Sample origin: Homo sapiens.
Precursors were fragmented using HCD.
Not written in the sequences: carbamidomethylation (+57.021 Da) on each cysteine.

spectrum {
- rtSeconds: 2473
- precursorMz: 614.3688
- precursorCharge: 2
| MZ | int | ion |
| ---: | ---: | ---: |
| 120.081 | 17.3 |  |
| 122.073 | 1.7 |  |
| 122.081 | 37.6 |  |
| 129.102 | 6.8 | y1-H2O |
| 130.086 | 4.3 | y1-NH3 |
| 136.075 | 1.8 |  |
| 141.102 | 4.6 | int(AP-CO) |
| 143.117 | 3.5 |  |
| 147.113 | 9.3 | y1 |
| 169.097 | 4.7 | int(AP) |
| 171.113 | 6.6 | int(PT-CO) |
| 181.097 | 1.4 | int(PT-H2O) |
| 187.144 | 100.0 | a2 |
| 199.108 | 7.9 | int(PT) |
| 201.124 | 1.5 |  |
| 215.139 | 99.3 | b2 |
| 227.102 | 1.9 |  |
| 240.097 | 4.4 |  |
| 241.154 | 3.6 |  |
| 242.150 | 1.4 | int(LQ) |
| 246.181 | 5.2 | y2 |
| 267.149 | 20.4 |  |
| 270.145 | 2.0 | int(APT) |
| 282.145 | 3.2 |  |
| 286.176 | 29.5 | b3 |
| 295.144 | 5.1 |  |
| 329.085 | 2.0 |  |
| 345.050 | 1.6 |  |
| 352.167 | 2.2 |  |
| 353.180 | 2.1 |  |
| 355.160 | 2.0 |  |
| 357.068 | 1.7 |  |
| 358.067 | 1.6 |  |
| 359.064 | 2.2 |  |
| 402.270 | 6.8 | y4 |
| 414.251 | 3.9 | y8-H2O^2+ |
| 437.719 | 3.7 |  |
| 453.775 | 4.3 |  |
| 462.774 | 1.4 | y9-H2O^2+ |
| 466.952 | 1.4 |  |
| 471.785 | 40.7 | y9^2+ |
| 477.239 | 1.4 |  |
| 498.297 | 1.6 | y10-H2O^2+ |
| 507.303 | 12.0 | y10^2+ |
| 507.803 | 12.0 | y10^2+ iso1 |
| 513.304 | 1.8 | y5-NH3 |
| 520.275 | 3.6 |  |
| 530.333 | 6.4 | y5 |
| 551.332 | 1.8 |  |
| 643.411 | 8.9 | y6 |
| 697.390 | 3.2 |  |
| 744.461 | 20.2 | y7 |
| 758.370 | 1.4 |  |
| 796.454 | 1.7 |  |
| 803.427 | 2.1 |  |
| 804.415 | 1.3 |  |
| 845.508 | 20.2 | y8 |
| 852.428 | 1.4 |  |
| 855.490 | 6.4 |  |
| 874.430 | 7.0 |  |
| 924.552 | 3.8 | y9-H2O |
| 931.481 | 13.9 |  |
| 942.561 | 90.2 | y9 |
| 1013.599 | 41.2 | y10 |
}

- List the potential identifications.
  1. TLAPTTLQGVVK [confident, 99%]

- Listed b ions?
  b2 and b3.

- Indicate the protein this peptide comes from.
  Antigen peptide transporter 2 (TAP2, Q03519), residues 458 to 469.